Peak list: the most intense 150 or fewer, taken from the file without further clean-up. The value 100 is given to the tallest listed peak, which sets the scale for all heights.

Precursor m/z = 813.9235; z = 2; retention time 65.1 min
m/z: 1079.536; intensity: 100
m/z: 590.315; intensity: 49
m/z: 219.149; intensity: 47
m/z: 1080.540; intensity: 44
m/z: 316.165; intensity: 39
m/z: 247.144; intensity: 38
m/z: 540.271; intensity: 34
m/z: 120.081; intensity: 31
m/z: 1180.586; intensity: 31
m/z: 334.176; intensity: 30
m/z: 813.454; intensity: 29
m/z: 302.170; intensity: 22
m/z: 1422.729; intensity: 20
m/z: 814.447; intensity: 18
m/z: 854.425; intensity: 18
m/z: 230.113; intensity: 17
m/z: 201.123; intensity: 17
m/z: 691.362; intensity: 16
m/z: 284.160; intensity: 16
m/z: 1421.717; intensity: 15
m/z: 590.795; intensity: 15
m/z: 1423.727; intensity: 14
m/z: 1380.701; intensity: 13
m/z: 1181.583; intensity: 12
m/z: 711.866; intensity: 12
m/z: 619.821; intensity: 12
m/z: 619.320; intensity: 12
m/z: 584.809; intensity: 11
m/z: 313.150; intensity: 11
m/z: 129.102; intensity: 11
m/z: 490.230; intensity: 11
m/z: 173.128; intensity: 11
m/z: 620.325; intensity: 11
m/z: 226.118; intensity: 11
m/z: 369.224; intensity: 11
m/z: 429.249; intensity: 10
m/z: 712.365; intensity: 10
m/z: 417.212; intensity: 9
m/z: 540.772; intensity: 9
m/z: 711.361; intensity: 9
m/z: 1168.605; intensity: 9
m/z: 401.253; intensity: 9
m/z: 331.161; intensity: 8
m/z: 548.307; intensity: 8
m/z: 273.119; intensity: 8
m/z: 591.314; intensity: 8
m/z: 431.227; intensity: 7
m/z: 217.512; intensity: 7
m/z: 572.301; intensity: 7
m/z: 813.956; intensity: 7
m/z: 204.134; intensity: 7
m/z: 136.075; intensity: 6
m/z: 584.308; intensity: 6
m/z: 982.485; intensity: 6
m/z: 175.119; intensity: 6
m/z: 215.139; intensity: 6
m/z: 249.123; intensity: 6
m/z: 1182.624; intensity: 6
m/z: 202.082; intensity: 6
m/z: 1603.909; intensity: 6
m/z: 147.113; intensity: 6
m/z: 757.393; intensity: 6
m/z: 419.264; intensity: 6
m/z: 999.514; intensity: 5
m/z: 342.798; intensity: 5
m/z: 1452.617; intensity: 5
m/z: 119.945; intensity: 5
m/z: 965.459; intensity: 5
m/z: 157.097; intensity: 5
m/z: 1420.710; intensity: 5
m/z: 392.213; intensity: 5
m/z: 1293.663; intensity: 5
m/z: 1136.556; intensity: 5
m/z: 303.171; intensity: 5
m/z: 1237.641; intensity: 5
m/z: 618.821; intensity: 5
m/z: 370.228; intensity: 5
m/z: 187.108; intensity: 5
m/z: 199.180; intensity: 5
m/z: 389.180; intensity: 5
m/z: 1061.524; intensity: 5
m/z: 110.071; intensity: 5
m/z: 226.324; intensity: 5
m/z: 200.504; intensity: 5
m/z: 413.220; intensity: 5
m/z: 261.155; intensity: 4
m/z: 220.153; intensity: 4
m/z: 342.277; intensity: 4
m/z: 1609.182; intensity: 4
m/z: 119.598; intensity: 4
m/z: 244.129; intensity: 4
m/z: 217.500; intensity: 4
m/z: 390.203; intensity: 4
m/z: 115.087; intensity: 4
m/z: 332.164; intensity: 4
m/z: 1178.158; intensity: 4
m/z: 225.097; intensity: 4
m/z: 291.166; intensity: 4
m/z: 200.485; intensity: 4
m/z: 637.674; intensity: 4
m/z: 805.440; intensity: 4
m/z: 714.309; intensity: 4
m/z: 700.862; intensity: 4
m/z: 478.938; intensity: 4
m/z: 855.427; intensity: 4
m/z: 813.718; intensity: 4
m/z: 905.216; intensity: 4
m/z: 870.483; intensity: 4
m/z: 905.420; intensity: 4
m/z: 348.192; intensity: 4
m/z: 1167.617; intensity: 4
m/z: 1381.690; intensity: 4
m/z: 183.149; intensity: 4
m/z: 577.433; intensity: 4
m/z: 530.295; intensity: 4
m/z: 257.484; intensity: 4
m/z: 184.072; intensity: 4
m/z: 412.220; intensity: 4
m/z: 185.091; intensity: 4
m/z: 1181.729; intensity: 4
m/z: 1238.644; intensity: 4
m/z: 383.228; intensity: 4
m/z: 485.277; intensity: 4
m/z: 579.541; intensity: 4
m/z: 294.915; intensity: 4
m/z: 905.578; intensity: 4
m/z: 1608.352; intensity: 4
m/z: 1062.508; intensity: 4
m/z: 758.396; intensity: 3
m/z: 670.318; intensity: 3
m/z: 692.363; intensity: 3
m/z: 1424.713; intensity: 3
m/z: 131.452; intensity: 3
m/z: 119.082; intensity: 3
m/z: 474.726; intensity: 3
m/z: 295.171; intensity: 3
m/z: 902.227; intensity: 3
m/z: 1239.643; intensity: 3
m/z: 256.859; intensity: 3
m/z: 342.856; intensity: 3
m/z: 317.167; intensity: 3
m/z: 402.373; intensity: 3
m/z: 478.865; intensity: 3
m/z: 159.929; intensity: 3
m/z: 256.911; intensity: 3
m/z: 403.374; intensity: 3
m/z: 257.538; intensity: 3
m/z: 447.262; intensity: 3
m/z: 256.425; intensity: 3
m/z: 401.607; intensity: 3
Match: FVSITPQYTPTTSGK
Assignment confidence: 0.99
Modified residues: none
Calculated monoisotopic mass: 1625.8301 Da
Error: +1.4 ppm
Intensity explained: 56%
Backbone bonds with an ion: 12 of 14
Source protein: Rab GDP dissociation inhibitor (A0A0F7SEH3)
Position in protein: 390-404
Species: Phaffia rhodozyma
Observed mass: 1625.832 Da
Order taken from the database: F1-V2, P10-T11
Annotation: immonium F at 120.081; y1-H2O at 129.102; immonium Y at 136.075; y1 at 147.113; SI-CO internal at 173.128; y2-NH3 at 187.108; SI internal at 201.123; y2 at 204.134; IT internal at 215.139; a2 at 219.149; a2+i at 220.153; PQ internal at 226.118; b2 at 247.144; SIT-H2O internal at 284.160; y3 at 291.166; SIT internal at 302.170; SIT internal+i at 303.171; b3-H2O at 316.165; b3-H2O+i at 317.167; b3 at 334.176; PQY internal at 389.180; y4 at 392.213; a4 at 419.264; b4-H2O at 429.249; b4 at 447.262; TPQY internal at 490.230; b5-H2O at 530.295; y10^2 at 540.271; y10^2+i at 540.772; b5 at 548.307; y6-H2O at 572.301; y6 at 590.315; y11^2 at 590.795; y6+i at 591.314; y7 at 691.362; y7+i at 692.363; y8 at 854.425; y8+i at 855.427; y9-NH3 at 965.459; y9 at 982.485; y10-H2O at 1061.524; y10-NH3 at 1062.508; y10 at 1079.536; y10+i at 1080.540; y11 at 1180.586; y11+i at 1181.583; y12 at 1293.663; y13 at 1380.701

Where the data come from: The biological material was derived from Phaffia rhodozyma. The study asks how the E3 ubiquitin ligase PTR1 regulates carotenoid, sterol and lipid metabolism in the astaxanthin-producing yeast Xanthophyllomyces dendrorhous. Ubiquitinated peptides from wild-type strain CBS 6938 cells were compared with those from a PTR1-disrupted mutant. Sample conditions: strain: CBS 6938; genotype: wild type; material: cells; time: 12 h culture; extract: K-ε-GG ubiquitin remnant peptide enrichment. Digestion enzyme: trypsin. Tandem mass spectra were obtained on Q Exactive HF-X by means of HCD fragmentation.